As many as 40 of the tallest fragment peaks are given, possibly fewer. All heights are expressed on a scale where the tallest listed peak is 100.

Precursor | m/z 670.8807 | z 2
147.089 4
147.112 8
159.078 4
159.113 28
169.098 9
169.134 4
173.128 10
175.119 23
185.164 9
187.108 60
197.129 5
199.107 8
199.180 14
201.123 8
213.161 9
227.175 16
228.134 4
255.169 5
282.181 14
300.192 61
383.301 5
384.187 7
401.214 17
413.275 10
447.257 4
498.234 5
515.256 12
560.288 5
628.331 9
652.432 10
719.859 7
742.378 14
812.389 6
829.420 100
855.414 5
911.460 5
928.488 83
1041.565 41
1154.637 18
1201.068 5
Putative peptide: SVLLVSNLNPER, 0.99
Modified residues: none | Elemental formula: C58H101N17O19 | Precursor error: +0.7 ppm | Explained intensity: 85% | Cleavages seen: 9 of 11 | Neutral mass: 1339.747 Da | Cleavage: one end was not made by the enzyme
Peaks accounted for: a2 159.113, b2-H2O 169.098, y1 175.119, int(VL-CO) 185.164, b2 187.108, int(LL-CO) 199.180, int(VL) 213.161, int(LL) 227.175, int(NL) 228.134, b3-H2O 282.181, b3 300.192, y3-NH3 384.187, y3 401.214, b4 413.275, y4-NH3 498.234, y4 515.256, y5 628.331, y6 742.378, y7-NH3 812.389, y7 829.420, y8-NH3 911.460, y8 928.488, y9 1041.565, y10 1154.637

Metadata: Sample species: Homo sapiens. Conditions of this sample: material: cells; extract: streptavidin pull-down of biotinylated proteins. Digestion of the proteins employed trypsin. Which instrument? Q Exactive HF. These are deconvoluted peaks, so an ion of higher charge, the precursor included, can appear at its 1+ m/z.